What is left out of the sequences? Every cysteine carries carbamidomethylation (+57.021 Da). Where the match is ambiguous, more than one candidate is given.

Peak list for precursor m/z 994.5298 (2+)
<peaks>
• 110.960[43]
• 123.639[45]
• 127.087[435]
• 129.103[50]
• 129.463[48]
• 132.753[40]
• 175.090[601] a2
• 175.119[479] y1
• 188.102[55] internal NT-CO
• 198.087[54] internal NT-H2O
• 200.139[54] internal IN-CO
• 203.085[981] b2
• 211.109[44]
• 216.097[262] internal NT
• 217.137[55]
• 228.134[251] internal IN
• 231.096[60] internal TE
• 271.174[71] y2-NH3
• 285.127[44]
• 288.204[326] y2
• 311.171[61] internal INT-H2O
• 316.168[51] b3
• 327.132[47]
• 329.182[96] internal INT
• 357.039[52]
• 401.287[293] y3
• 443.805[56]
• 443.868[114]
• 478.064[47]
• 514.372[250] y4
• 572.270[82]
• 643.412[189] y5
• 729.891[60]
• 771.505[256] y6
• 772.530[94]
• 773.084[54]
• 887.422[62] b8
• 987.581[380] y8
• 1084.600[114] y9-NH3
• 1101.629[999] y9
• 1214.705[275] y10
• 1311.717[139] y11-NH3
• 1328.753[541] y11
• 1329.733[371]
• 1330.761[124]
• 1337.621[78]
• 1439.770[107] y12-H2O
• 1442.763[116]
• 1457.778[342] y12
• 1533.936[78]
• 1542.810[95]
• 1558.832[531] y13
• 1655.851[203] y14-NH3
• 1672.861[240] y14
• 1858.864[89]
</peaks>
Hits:
1) AMINTENLNSEKELILR (secure)
Mods: none
Monoisotopic mass: 1987.0408 Da
Precursor error: +2.1 ppm
Bonds covered: 14 of 16
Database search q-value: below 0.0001
Order taken from the database: A1-M2, S10-E11

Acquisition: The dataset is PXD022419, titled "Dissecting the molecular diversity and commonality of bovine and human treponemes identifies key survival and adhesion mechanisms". Experimental condition: material: cell pellet. Digestion protease: trypsin. Run on Q Exactive.